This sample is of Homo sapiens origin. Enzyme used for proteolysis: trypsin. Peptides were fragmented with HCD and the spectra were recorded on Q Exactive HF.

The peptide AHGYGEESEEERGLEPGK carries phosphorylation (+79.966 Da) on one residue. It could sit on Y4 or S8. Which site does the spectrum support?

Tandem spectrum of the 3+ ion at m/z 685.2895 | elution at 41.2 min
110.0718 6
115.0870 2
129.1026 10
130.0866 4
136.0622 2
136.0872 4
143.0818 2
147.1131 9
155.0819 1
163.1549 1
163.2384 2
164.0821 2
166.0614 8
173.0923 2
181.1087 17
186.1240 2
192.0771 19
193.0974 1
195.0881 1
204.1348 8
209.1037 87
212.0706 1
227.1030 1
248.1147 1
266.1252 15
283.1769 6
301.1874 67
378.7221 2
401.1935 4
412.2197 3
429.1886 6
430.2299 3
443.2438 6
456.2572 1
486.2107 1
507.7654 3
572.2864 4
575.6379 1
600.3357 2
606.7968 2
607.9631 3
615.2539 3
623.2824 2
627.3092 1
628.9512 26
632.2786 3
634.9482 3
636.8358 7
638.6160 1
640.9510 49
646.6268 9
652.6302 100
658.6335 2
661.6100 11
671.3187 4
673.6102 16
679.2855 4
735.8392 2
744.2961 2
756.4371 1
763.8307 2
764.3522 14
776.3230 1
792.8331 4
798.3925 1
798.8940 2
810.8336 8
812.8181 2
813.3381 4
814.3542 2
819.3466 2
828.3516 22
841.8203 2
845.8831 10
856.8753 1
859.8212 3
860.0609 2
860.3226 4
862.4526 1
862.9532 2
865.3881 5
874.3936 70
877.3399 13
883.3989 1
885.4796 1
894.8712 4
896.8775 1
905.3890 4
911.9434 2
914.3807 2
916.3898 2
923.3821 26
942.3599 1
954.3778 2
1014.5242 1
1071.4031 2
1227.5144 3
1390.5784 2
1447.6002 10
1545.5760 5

The modification is placed on S8, which gives AHGYGEES(ph)EEERGLEPGK. Placement on S8 fits b4 at 429.1886, b6 at 615.2539 and y14^2+ at 813.3381; placement on Y4 does not.

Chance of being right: 99%
Peak assignments:
| m/z | ion |
|---|---|
| 110.0718 | immonium H |
| 129.1026 | y1-H2O |
| 130.0866 | y1-NH3 |
| 147.1131 | y1 |
| 155.0819 | int PG |
| 181.1087 | a2 |
| 186.1240 | y2-H2O |
| 195.0881 | int HG |
| 204.1348 | y2 |
| 209.1037 | b2 |
| 227.1030 | int EP |
| 248.1147 | b3-H2O |
| 266.1252 | b3 |
| 283.1769 | y3-H2O |
| 301.1874 | y3 |
| 378.7221 | y7^2+ |
| 401.1935 | a4 |
| 412.2197 | y4-H2O |
| 429.1886 | b4 |
| 430.2299 | y4 |
| 443.2438 | y8^2+ |
| 456.2572 | int ERGL |
| 486.2107 | b5 |
| 507.7654 | y9^2+ |
| 572.2864 | y10^2+ |
| 600.3357 | y6 |
| 606.7968 | y11-H3PO4^2+ |
| 615.2539 | b6 |
| 652.6302 | p-H3PO4^3+ |
| 661.6100 | y17^3+ |
| 671.3187 | y12-H3PO4^2+ |
| 679.2855 | p-H2O^3+ |
| 735.8392 | y13-H3PO4^2+ |
| 744.2961 | b7 |
| 756.4371 | y7 |
| 763.8307 | b14-H3PO4^2+ |
| 764.3522 | y14-H3PO4^2+ |
| 776.3230 | y13-NH3^2+ |
| 812.8181 | b14^2+ |
| 813.3381 | y14^2+ |
| 828.3516 | b15-H3PO4^2+ |
| 845.8831 | y15-H3PO4^2+ |
| 874.3936 | y16-H3PO4^2+ |
| 877.3399 | b15^2+ |
| 885.4796 | y8 |
| 894.8712 | y15^2+ |
| 905.3890 | b17-H3PO4^2+ |
| 914.3807 | y16-H2O^2+ |
| 923.3821 | y16^2+ |
| 942.3599 | b9-H3PO4 |
| 954.3778 | b17^2+ |
| 1014.5242 | y9 |
| 1071.4031 | b10-H3PO4 |